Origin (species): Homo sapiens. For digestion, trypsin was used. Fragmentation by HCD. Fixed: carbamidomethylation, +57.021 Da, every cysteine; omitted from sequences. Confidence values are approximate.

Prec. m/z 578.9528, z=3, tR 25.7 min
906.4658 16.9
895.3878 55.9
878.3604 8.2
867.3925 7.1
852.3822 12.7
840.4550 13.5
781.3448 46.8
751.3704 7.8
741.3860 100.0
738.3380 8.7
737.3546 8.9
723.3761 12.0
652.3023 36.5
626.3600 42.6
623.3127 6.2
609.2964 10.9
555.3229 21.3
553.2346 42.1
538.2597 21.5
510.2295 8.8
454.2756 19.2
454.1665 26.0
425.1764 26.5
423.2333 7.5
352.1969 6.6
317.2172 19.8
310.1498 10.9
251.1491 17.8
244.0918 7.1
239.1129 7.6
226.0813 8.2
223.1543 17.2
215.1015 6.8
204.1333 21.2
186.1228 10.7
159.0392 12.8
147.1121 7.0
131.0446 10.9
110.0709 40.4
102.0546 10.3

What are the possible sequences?
(carb)-DGTHVVENVDATHIGK - 0.99

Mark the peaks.
102.0546 imm E, 110.0709 imm H, 131.0446 a1, 147.1121 y1, 159.0392 b1, 186.1228 y2-18, 204.1333 y2, 215.1015 int(VD), 223.1543 int(HI-28), 226.0813 int(EN-18), 239.1129 int(TH), 244.0918 int(EN), 251.1491 int(HI), 310.1498 int(ATH), 317.2172 y3, 352.1969 int(THI), 423.2333 int(ATHI), 425.1764 int(DATH), 454.1665 b4, 454.2756 y4, 553.2346 b5, 555.3229 y5, 626.3600 y6, 652.3023 b6, 723.3761 y7-18, 741.3860 y7, 781.3448 b7, 840.4550 y8, 867.3925 a8, 878.3604 b8-17, 895.3878 b8